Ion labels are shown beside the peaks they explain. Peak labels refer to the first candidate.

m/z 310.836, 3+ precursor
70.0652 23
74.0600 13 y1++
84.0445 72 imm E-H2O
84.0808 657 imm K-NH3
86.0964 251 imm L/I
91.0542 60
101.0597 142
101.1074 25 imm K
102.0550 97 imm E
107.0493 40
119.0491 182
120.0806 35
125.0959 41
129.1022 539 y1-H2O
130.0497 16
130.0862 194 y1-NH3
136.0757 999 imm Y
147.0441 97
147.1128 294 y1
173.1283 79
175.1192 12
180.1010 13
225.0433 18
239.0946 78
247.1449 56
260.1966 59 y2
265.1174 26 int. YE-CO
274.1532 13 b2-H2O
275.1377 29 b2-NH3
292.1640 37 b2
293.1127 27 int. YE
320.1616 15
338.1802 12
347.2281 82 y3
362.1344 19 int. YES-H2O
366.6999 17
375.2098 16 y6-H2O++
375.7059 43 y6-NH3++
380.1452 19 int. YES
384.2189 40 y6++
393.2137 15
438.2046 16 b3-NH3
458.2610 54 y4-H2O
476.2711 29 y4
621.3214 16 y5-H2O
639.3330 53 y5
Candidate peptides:
* YKYESLK | firm
Molecular formula: C44H67N9O13
Calculated monoisotopic mass: 929.4858 Da
Matched intensity: 80%
Backbone bonds with an ion: 6 of 6
Residues the ladder does not order: none

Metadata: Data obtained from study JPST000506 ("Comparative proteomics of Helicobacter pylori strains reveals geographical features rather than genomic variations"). Conditions of this sample: organism: Helicobacter pylori. Protease: trypsin.